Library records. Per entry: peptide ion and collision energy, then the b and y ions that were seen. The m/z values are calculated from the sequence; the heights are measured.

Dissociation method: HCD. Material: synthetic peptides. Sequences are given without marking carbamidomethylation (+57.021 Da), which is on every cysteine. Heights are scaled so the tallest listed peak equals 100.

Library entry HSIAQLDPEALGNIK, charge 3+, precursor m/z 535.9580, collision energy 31
147.113 6 y_1
205.113 3 b_4(2+)
225.098 19 b_2
260.197 4 y_2
269.143 14 b_5(2+)
272.676 1 y_5(2+)
325.685 3 b_6(2+)
338.182 18 b_3
374.240 4 y_3
383.198 1 b_7(2+)
409.219 42 b_4
421.243 100 y_8(2+)
431.261 26 y_4
431.725 3 b_8(2+)
478.756 2 y_9(2+)
496.246 1 b_9(2+)
537.278 89 b_5
544.345 21 y_5
615.382 52 y_6
650.362 16 b_6
744.425 27 y_7
765.389 54 b_7
841.478 89 y_8
956.505 8 y_9
991.484 2 b_9
1062.521 2 b_10
1069.589 1 y_10

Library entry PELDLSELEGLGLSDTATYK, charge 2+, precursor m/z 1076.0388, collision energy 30
227.103 78 b_2
340.187 51 b_3
411.224 32 y_3
455.214 100 b_4
482.261 24 y_4
568.298 30 b_5
784.372 30 b_7
785.368 51 y_7
897.456 31 b_8
898.452 38 y_8
955.473 73 y_9
1027.512 28 y_19(2+)
1125.579 54 y_11
1254.621 46 y_12
1367.705 30 y_13
1583.780 31 y_15

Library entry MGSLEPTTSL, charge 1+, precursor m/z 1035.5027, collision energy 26
276.101 2 b_3
320.182 4 y_3
389.185 2 b_4
421.229 2 y_4
518.282 100 y_5
615.281 2 b_6
647.325 8 y_6
716.328 6 b_7
817.376 10 b_8
847.441 1 y_8
904.408 7 b_9

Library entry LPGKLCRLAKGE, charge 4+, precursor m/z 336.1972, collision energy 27
148.060 4 y_1
205.082 4 y_2
211.144 1 b_2
333.177 3 y_3
337.203 1 y_6(2+)
337.204 1 b_9(3+)
358.874 1 y_9(3+)
377.882 6 y_10(3+)
379.902 1 b_10(3+)
396.261 1 b_4
410.233 100 y_11(3+)
413.242 1 b_7(2+)
417.219 3 y_7(2+)
473.761 14 y_8(2+)
517.298 1 y_5
537.808 10 y_9(2+)
566.319 50 y_10(2+)
673.399 1 y_6
833.430 3 y_7
946.514 4 y_8